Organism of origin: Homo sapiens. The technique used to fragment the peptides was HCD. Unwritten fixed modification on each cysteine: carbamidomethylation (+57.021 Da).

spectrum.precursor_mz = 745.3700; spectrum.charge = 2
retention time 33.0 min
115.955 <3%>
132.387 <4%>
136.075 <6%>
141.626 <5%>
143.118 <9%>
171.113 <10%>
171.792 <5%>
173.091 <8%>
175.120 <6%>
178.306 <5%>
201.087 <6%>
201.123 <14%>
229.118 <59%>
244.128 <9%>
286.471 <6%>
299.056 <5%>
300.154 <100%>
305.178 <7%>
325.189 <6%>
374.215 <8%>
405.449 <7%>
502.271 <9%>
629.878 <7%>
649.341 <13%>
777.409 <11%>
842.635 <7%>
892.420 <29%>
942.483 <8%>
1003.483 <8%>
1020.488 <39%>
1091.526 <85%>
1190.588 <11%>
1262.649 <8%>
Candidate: VEAVAQDQFQGAAR
Chance of being right: 0.99
Elemental formula: C63H100N20O22
Calculated monoisotopic mass: 1488.7321 Da
Error: -4.5 ppm
Explained intensity: 80%
Bond coverage: 10 of 13
Protein: Hyaluronidase-1 (HYAL1, Q12794)
Protein positions: 167-180
Neutral mass: 1488.725 Da
Residues the ladder does not order: V1-E2, G11-A13
Peak labels: 143.118 = internal AV-CO, 171.113 = internal AV, 173.091 = internal EA-CO, 175.120 = y(1), 201.087 = internal EA, 201.123 = a(2), 229.118 = b(2), 300.154 = b(3), 374.215 = y(4), 502.271 = y(5), 649.341 = y(6), 777.409 = y(7), 892.420 = y(8), 1020.488 = y(9), 1091.526 = y(10), 1190.588 = y(11)